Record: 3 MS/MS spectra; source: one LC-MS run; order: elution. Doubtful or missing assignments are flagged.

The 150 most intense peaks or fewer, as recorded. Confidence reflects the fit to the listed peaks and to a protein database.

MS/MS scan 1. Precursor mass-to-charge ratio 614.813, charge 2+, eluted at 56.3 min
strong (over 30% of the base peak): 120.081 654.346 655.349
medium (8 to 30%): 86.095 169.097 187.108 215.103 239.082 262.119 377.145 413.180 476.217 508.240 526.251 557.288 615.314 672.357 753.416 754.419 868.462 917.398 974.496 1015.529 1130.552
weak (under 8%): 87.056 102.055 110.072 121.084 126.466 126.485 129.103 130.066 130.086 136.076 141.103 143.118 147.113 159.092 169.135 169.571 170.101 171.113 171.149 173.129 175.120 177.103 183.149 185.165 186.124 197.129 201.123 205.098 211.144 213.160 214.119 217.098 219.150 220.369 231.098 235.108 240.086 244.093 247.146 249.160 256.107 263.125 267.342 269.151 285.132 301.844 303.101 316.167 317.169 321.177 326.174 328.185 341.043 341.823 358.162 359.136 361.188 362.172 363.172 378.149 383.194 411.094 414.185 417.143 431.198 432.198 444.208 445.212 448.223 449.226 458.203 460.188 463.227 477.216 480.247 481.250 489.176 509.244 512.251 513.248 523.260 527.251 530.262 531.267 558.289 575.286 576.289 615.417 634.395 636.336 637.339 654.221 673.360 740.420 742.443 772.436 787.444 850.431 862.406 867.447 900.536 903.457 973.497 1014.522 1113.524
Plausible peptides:
- VDFNVPLD(-18.01)AEK, probability 80%
- VDFNVPLDAE(-18.01)K, probability 10%
Fragment ions (best match): 654.346 is y6, 655.349 is y6 M+1, 120.081 is Imm-F, 262.119 is int(FN), 215.103 is b2, 86.095 is Imm-L/I, 753.416 is y7, 508.240 is int(PLD(-18.01)AE), 754.419 is y7 M+1, 476.217 is b4, 377.145 is int(DFN), 557.288 is y5, 187.108 is a2, 444.208 is y4, 575.286 is b5, 458.203 is b4-H2O, 509.244 is int(PLD(-18.01)AE) M+1, 867.447 is y8, 129.103 is y1-H2O, 147.113 is y1, 186.124 is int(NV-CO), 558.289 is y5 M+1, 183.149 is int(PL-CO), 636.336 is y6-H2O, 214.119 is int(NV), 477.216 is b4 M+1, 362.172 is b3, 637.339 is y6-H2O M+1, 263.125 is int(FN) M+1, 361.188 is int(FNV), 102.055 is Imm-E, 1014.522 is y9, 121.084 is Imm-F M+1, 169.135 is int(VP-CO), 850.431 is y8-NH3, 87.056 is Imm-N, 211.144 is int(PL), 197.129 is int(VP), 130.086 is y1-NH3, 363.172 is b3 M+1, 378.149 is int(DFN) M+1, 445.212 is y4 M+1, 576.289 is b5 M+1

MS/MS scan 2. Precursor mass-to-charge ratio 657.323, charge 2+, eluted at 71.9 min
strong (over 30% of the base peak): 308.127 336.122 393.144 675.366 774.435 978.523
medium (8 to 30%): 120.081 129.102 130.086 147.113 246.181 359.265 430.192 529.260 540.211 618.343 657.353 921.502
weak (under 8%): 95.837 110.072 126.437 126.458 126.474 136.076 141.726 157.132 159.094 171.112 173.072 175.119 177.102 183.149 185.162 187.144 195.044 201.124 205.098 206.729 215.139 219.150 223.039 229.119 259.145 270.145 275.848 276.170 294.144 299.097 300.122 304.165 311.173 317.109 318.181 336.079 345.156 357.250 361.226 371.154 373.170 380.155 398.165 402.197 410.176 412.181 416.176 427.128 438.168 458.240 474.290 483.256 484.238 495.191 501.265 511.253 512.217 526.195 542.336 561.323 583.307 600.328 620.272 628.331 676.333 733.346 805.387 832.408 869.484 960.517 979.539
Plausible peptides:
- C(+47.98)AIGFVGGSDLVK, probability 85%
- another sequence or form, probability 15%
Fragment ions: 675.366 is y7, 774.435 is y8, 978.523 is y10, 393.144 is b4, 336.122 is b3, 308.127 is a3, 147.113 is y1, 921.502 is y9, 246.181 is y2, 540.211 is b5, 618.343 is y6, 130.086 is y1-NH3, 120.081 is Imm-F, 359.265 is y3, 129.102 is y1-H2O, 205.098 is int(GF), 512.217 is a5, 223.039 is b2, 474.290 is y4, 177.102 is int(GF-CO), 317.109 is int(GGSD), 201.124 is int(DL-CO), 318.181 is int(IGF), 195.044 is a2, 561.323 is y5, 373.170 is int(GSDL), 600.328 is y6-H2O, 960.517 is y10-H2O, 304.165 is int(GFV), 171.112 is int(IG), 229.119 is int(DL)

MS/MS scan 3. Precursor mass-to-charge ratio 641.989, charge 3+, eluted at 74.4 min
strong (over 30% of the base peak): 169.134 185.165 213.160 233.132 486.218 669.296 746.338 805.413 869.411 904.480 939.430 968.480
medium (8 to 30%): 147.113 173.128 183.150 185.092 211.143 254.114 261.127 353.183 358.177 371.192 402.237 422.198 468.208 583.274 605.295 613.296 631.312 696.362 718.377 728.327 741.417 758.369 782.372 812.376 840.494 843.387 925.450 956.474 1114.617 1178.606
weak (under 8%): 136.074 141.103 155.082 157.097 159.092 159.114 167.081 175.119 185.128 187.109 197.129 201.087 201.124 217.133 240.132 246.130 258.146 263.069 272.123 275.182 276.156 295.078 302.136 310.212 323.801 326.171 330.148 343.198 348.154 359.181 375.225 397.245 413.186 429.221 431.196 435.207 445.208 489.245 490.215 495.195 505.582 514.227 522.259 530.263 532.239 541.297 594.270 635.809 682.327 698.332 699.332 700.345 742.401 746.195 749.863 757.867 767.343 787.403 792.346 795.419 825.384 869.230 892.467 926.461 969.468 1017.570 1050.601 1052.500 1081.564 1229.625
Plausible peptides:
- M(+15.99)LPSSVDPLVSLMM(+31.99)VEK, probability 55%
- M(+15.99)LPSSVDPLVSLM(+31.99)MVEK, probability 35%
Fragment ions (best match): 869.411 is y7, 233.132 is a2, 486.218 is int(PSSVD), 746.338 is b7, 968.480 is y8, 669.296 is y5, 261.127 is b2, 956.474 is b9, 782.372 is y6, 1178.606 is y10, 728.327 is b7-H2O, 613.296 is b6-H2O, 843.387 is b8, 254.114 is int(PSS-H2O), 147.113 is y1, 631.312 is b6, 358.177 is b3, 583.274 is int(PSSVDP), 371.192 is int(PSSV), 310.212 is int(PLV), 276.156 is y2, 272.123 is int(PSS), 1081.564 is y9, 197.129 is b2-CH4SO, 532.239 is b5, 326.171 is int(DPL), 514.227 is b5-H2O, 445.208 is b4, 435.207 is y7++, 825.384 is b8-H2O, 359.181 is b3 M+1, 495.195 is int(SLMM(+31.99)), 397.245 is int(PLVS), 375.225 is y3, 302.136 is int(SVD), 258.146 is y2-H2O

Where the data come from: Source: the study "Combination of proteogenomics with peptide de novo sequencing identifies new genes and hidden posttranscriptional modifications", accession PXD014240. organism=Sordaria macrospora. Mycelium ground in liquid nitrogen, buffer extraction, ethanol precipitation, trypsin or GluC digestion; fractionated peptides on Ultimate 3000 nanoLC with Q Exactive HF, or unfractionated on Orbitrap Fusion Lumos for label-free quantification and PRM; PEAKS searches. The sample: strain: R19027 (wild type); genotype: wild type; genome: PRJNA391581; material: mycelium; time: 7 days; medium: BMM liquid medium; method: trypsin digestion, pH 8. Protease for the digest: trypsin.